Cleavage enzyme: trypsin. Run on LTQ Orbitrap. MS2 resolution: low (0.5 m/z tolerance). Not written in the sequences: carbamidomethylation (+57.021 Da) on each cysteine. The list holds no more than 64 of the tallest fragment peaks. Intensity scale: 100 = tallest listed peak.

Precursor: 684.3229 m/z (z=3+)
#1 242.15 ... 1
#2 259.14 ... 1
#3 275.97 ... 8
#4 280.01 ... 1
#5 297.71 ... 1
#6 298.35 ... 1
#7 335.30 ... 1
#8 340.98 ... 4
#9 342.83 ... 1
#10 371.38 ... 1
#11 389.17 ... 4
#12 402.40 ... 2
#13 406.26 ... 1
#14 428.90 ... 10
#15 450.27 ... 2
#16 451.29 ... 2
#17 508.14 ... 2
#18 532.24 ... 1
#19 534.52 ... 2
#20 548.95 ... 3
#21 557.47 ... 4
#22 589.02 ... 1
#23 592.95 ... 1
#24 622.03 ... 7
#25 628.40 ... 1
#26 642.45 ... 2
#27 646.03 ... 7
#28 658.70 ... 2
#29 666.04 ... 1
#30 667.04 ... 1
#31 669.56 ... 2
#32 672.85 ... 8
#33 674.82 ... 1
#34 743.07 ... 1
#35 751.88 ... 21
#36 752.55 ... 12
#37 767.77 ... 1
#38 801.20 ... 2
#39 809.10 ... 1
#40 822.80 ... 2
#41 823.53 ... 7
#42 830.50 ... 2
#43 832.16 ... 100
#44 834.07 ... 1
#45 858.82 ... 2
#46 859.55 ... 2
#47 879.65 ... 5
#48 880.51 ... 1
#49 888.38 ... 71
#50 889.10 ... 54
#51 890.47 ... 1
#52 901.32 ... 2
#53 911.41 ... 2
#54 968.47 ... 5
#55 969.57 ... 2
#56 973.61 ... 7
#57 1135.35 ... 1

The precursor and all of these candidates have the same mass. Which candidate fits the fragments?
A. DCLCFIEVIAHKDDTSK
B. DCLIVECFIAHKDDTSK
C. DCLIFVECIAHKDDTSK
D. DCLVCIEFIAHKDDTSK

The answer is A.

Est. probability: 99%
Fragment assignments: b2+ at 275.97, b3+ at 389.17, y10++ at 557.47, y11++ at 622.03, y16+++ at 646.03, y13++ at 751.88, b13++ at 801.20, y14++ at 832.16, y15++ at 888.38, y8+ at 901.32, y16++ at 968.47